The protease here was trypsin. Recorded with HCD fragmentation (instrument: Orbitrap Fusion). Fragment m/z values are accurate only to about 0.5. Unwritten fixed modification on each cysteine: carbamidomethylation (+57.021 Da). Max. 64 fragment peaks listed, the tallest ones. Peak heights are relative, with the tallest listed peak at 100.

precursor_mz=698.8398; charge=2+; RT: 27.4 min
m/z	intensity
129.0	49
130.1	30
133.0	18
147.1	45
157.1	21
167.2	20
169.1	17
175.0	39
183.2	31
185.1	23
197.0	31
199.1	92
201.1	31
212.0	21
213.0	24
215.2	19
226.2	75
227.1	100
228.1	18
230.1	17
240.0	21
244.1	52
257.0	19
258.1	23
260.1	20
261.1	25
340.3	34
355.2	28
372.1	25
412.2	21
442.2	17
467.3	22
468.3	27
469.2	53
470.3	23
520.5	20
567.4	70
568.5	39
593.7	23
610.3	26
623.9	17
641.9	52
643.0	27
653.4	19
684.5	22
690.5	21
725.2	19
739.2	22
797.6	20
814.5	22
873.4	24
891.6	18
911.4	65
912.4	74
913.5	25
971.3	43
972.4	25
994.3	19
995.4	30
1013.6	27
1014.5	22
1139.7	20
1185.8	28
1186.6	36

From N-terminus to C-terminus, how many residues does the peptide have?
12 residues long.

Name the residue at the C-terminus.
Lysine [K].

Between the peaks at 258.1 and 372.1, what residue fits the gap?
Observed difference: 114.0. Matching residue: asparagine (N). Residue mass: 114.0.

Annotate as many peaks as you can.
{"147.1": "y1", "260.1": "y2", "567.4": "y5", "814.5": "y7", "911.4": "y8", "1139.7": "y10", "258.1": "b2", "372.1": "b3", "129.0": "y1-H2O", "240.0": "b2-H2O", "468.3": "b4-H2O", "469.2": "b4-NH3", "653.4": "b6-NH3", "133.0": "a1", "230.1": "a2", "355.2": "y3-H2O or b3-NH3"}

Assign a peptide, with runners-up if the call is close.
CPNNPSCPPLLK (99%)

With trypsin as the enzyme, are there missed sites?
None present.